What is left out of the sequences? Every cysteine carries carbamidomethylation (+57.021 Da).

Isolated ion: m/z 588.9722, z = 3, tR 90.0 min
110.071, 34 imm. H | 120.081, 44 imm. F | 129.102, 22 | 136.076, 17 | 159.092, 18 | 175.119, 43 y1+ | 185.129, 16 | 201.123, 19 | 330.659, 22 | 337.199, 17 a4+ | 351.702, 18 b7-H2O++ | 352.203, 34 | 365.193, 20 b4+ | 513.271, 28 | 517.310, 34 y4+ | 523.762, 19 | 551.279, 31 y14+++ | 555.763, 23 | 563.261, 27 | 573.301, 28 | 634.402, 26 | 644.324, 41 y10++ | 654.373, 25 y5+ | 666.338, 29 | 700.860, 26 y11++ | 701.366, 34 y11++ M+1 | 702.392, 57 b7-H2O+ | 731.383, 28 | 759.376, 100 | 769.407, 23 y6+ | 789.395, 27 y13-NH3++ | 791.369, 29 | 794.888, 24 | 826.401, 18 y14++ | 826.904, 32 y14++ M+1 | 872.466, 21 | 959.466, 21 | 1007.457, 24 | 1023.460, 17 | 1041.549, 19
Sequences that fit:
1. IGGHLLEEFDHQLTR [0.99]
Mods: none
Chemical formula: C78H121N23O24
Explained intensity: 46%
Bond coverage: 7 of 14
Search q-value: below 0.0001
From protein: 3-oxoacyl-[acyl-carrier-protein] synthase 2 (kasB, P9WQD7)
Residues the ladder does not order: G2-H4, L6-F9, Q12-T14

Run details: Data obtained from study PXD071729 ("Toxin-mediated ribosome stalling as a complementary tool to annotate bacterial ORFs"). Sample source (organism): Mycobacterium tuberculosis H37Rv. Proteolysis: trypsin. Source instrument: Orbitrap Eclipse.